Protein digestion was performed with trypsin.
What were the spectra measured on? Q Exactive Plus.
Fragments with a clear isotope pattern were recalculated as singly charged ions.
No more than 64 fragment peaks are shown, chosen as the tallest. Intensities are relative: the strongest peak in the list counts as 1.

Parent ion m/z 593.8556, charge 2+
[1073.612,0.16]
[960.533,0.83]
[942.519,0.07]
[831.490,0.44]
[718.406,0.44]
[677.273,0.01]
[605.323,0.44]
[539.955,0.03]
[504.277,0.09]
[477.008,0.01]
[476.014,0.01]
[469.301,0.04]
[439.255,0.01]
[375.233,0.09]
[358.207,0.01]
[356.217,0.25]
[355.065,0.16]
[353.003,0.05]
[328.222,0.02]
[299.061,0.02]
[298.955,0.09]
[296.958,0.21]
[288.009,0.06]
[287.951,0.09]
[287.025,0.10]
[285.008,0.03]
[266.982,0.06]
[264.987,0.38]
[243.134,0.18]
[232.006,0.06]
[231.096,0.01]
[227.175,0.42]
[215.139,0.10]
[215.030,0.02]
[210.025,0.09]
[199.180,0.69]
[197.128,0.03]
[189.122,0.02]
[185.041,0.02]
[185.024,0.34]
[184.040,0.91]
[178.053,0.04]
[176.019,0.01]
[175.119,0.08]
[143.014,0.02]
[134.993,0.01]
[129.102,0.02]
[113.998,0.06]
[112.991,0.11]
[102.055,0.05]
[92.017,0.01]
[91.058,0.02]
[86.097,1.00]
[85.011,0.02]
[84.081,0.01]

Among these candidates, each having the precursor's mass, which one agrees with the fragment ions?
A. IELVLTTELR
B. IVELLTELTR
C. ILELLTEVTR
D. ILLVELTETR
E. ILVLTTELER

It is C, ILELLTEVTR.

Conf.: 99%
Marked peaks:
- Imm-L/I, 86.097
- Imm-E, 102.055
- y1, 175.119
- int LT-H2O, 197.128
- a2, 199.180
- int LT, 215.139
- b2, 227.175
- int TE, 231.096
- int LE, 243.134
- a3, 328.222
- b3, 356.217
- y3-NH3, 358.207
- y3, 375.233
- b4, 469.301
- y4, 504.277
- y5, 605.323
- y6, 718.406
- y7, 831.490
- y8-H2O, 942.519
- y8, 960.533
- y9, 1073.612